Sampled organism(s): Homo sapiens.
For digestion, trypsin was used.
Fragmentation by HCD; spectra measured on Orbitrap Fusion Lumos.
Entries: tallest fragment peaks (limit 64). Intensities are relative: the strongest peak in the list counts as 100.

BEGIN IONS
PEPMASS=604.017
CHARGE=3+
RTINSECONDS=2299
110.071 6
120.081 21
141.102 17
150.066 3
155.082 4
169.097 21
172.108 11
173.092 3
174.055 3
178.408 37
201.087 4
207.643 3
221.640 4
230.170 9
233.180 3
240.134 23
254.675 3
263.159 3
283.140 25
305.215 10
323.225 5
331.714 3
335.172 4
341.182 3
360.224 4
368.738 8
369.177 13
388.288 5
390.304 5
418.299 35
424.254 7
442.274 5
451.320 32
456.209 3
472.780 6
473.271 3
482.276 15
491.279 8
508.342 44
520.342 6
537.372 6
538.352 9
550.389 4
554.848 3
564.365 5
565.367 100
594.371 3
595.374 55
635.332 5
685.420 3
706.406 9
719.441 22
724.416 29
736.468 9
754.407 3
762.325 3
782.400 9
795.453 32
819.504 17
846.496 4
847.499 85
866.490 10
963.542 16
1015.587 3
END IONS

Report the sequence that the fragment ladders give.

The neutral mass calculated from the precursor m/z 604.017 and charge 3+ is 1809.029 Da.

The y ladder begins at 19.018 (water plus a proton) and is read from the C-terminus:
y1 451.320: +432.302 = K(+304.21)
y2 508.342: +57.022 = G
y3 595.374: +87.032 = S
y4 724.416: +129.042 = E
y5 795.453: +71.037 = A
y6 866.490: +71.037 = A
y7 963.542: +97.052 = P
Interval from the last y ion to the full peptide (MH+): 846.49 = an unread stretch

b ions in order from the N-terminus, measured from a proton (1.007):
b1 418.299: +417.292 = L/I with the terminal +304.21
b2 565.367: +147.068 = F
b4 719.441: +154.074 = a gap that could be G + P
b5 847.499: +128.058 = Q
b7 1015.587: +168.088 = a gap that could be A + P

Putting the steps together: [TMTpro]-LF{154.074}QPAAESGK[TMTpro]. This is not a full sequence. Any L could be I.

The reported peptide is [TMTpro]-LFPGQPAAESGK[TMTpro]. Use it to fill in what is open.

Gap 154.074 -> PG (154.074)
Whole peptide: calculated 1809.028 Da, measured 1809.029.

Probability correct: 99%
Matched peaks: 451.320 -> y1; 508.342 -> y2; 254.675 -> y2++; 595.374 -> y3; 724.416 -> y4; 795.453 -> y5; 866.490 -> y6; 963.542 -> y7; 482.276 -> y7++; 418.299 -> b1; 565.367 -> b2; 719.441 -> b4; 847.499 -> b5; 1015.587 -> b7; 706.406 -> y4-H2O; 473.271 -> y7-H2O++; 390.304 -> a1; 537.372 -> a2; 819.504 -> a5; 141.102 -> internal PA-CO; 155.082 -> internal PG; 169.097 -> internal PA; 173.092 -> internal AE-CO; 201.087 -> internal AE; 240.134 -> internal PAA; 283.140 -> internal PGQ; 369.177 -> internal PAAE; 456.209 -> internal PAAES; 120.081 -> immonium F; 305.215 -> tag ion